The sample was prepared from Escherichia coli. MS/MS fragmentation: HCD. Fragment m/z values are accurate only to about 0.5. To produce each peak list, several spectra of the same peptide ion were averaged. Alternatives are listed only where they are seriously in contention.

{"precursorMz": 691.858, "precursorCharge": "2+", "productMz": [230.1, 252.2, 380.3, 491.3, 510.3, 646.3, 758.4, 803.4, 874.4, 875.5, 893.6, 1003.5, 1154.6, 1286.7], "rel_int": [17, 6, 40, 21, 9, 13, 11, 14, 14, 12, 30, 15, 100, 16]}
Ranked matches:
* PMFNEALAEL(+6)NK (90%)
Intensity explained: 73%; Backbone bonds with an ion: 5 of 11; Protein: Small ribosomal subunit protein uS2 (rpsB, P0A7V0); Location: 48-59; Organism: Escherichia coli; Residues the ladder does not order: P1-M2, F3-N4, E5-L7, L10-K12
Peak labels: 380.3 = y3, 491.3 = y4-H2O, 803.4 = b7, 874.4 = b8, 893.6 = y8, 1003.5 = b9, 1154.6 = y10